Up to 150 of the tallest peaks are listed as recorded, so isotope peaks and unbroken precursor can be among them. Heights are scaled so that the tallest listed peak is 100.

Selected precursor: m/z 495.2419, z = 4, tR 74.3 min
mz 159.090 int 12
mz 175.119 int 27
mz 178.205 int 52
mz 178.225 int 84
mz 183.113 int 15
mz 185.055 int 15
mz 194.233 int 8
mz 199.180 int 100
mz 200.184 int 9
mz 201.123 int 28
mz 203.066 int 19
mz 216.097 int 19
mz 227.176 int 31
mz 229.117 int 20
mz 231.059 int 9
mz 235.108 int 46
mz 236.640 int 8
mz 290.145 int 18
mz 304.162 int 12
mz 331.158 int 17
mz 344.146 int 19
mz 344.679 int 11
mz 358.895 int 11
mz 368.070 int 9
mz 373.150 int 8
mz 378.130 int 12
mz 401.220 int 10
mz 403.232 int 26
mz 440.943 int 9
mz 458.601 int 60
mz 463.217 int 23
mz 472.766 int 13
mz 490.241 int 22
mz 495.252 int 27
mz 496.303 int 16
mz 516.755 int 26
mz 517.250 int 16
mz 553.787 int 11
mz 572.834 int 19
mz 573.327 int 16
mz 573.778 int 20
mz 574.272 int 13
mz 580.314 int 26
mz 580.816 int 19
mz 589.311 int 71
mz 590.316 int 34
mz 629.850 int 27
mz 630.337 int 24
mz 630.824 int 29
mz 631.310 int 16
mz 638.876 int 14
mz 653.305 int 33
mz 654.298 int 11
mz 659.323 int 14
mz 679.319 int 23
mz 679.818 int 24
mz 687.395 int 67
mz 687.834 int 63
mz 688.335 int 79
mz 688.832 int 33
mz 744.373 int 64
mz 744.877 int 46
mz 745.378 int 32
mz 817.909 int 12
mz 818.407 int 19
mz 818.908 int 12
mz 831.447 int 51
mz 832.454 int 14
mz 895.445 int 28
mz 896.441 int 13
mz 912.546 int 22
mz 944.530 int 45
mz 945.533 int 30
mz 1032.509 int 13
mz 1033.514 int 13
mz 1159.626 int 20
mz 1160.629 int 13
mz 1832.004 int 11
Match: LDDFLDLNHK(gg)YWER
Match probability: 0.99
Modified residues: a diglycine remnant of ubiquitin on K10; Calculated mass: 1976.9381 Da; Backbone bonds with an ion: 11 of 13; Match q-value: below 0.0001
Fragment assignments: y9^2+ iso1 = 688.34; y10^2+ = 744.37; y9^2+ = 687.83; y10^2+ iso1 = 744.88; y4 = 653.31; y9^2+ iso2 = 688.83; y10^2+ iso2 = 745.38; a2 = 201.12; y5 = 895.45; y1 = 175.12; y6^2+ = 516.76; y9-NH3^2+ iso1 = 679.82; y9-NH3^2+ = 679.32; y3 = 490.24; y7^2+ = 573.78; b2 = 229.12; b3 = 344.15; y11^2+ iso1 = 818.41; y6 iso1 = 1033.51; y6 = 1032.51; y5 iso1 = 896.44; y11^2+ = 817.91; imm(W) = 159.09; y11^2+ iso2 = 818.91; y2 = 304.16; int(DDF) = 378.13

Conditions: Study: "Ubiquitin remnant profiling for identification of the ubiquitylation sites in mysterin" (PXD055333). The specimen is from Homo sapiens. Enzymatic digestion was performed using trypsin. Tandem mass spectra were obtained on Orbitrap Fusion Lumos by means of HCD fragmentation.